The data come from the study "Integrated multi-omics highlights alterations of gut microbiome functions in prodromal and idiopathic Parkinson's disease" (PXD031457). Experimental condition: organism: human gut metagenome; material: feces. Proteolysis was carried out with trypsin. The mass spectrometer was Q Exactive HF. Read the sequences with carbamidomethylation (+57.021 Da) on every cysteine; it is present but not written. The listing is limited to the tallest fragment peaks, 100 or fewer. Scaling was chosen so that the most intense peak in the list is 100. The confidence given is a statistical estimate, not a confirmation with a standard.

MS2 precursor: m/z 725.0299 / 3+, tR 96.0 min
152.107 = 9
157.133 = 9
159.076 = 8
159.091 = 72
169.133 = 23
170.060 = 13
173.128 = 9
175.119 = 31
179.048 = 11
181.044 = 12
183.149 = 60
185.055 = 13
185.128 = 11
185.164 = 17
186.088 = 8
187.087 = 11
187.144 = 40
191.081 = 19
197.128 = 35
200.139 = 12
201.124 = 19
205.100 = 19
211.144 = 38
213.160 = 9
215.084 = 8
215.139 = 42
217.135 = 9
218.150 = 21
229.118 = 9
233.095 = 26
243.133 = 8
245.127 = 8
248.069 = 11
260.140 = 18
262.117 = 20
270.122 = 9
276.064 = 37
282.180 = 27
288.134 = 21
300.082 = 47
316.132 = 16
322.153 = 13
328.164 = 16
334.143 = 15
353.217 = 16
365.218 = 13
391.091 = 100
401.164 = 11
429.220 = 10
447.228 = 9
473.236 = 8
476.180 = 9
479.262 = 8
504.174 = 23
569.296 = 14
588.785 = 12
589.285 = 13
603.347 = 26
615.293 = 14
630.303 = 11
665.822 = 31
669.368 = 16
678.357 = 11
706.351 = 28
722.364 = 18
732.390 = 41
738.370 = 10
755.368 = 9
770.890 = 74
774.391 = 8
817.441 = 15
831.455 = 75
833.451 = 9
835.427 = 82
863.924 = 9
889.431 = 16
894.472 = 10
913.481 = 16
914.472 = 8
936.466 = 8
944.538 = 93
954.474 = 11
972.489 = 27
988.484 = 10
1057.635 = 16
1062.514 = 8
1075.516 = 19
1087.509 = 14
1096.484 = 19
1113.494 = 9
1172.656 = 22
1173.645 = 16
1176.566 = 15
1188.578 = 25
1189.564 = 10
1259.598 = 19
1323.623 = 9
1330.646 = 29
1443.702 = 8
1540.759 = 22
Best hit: LTMTWPIAATDHPSTANFAK
P(correct): 0.99
Runners-up: -
Modified residues: none; Formula: C98H149N25O29S; Calculated monoisotopic mass: 2172.0674 Da; Precursor mass error: +0.2 ppm; Cleavages seen: 14 of 19; Measured neutral mass: 2172.068 Da
Peak assignments:
ion	m/z
imm(W)	159.091
a2	187.144
b2-H2O	197.128
y2-H2O	200.139
y2-NH3	201.124
b2	215.139
y2	218.150
internal PIA	282.180
internal TMT-H2O	316.132
internal HPS	322.153
b3-H2O	328.164
internal TMT	334.143
internal PIAA	353.217
y3	365.218
b4-H2O	429.220
b4	447.228
y4	479.262
internal PIAATD	569.296
b5-H2O	615.293
y12++	630.303
y13++	665.822
y14++	722.364
y7	738.370
y15++	770.890
y8	835.427
y16++	863.924
b8	914.472
y9-H2O	954.474
y9	972.489
y10	1087.509
y11	1188.578
y12	1259.598
y13	1330.646
y14	1443.702
y15	1540.759